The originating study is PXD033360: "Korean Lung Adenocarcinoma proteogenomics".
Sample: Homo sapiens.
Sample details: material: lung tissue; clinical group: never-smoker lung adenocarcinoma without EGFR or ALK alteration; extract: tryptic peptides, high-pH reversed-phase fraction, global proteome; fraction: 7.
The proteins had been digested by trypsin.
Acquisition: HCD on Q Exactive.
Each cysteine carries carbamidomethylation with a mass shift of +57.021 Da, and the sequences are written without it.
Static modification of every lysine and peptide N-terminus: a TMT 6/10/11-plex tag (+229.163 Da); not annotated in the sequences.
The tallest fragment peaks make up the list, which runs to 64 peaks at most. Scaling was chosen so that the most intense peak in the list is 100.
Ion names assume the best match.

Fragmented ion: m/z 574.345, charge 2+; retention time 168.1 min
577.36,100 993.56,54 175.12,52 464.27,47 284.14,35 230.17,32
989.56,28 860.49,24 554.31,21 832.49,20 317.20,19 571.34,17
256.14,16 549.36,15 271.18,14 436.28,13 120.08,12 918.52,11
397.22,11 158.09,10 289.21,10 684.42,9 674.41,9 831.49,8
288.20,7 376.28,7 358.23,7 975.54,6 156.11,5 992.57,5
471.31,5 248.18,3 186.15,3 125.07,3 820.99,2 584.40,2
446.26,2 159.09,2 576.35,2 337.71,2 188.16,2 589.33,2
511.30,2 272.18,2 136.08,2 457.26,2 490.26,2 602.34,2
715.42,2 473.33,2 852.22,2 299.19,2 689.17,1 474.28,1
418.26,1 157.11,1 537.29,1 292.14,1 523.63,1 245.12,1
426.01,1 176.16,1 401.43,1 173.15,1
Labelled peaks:
- y1 +R, 175.12
- y2 +I, 288.20
- y3 +W, 474.28
- y4 +P, 571.34
- y5 +L, 684.42
- y6 +F, 831.49
- b1 +S, 317.20
- b2 +F, 464.27
- b3 +L, 577.36
- b4 +P, 674.41
- b5 +W, 860.49
- y1-H2O, 157.11
- y1-NH3, 158.09
- y2-NH3, 271.18
- y3-NH3, 457.26
- y4-NH3, 554.31
- b2-H2O, 446.26
- a1, 289.21
- a2, 436.28
- a3, 549.36
- a5, 832.49
- internal PW-CO, 256.14
- internal PW, 284.14
- internal LPW, 397.22
- immonium F, 120.08
- immonium W, 159.09
- whole tag, 230.17
Best hit: SFLPWIR (0.99)
Formula: C54[13C]4H87N12[15N]O11
Monoisotopic mass: 1146.6753 Da
Share of listed intensity explained: 74%
Bonds covered: 6 of 6
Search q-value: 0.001
Protein: Cathepsin G (CTSG, P08311)
Residues: 233-239
Species: Homo sapiens
Neutral mass: 1146.675 Da
Order not shown by the fragments: none